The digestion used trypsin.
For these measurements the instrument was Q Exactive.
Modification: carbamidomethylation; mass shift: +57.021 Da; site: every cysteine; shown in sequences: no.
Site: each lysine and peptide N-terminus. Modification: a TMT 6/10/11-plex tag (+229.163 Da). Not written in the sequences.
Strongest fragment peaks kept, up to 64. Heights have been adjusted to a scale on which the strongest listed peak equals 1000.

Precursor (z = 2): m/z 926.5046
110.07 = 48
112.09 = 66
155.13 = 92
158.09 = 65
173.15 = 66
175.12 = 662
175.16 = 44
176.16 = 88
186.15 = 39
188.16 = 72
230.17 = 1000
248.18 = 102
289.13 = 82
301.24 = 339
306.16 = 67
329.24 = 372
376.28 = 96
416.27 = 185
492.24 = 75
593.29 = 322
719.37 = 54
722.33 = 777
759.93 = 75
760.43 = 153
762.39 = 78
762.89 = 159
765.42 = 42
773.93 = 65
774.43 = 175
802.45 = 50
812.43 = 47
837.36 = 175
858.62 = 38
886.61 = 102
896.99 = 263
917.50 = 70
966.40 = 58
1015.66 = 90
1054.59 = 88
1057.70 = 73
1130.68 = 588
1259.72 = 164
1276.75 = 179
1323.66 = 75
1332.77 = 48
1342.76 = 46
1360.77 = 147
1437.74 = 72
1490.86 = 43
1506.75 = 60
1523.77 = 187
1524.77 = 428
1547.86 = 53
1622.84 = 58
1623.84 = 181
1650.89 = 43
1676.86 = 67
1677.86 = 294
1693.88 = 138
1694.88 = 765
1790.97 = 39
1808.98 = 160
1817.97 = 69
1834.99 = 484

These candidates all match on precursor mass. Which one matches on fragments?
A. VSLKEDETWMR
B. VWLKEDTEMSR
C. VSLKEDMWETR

Answer: A
How many b and y ions match? 18 for A, 5 for B and 13 for C.

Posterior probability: 99%
Peak annotations:
y1 175.12
y2 306.16
y3 492.24
y4 593.29
y5 722.33
y6 837.36
y7 966.40
y8 1323.66
y10 1523.77
y10++ 762.39
b1 329.24
b2 416.27
b4 886.61
b5 1015.66
b6 1130.68
b7 1259.72
b8 1360.77
b9++ 773.93
y1-NH3 158.09
y2-NH3 289.13
y10-NH3 1506.75
b8-H2O 1342.76
b9-NH3++ 765.42
a1 301.24
a4 858.62
a8 1332.77
precursor-H2O++ 917.50
Imm-R-NH3 112.09
whole tag 230.17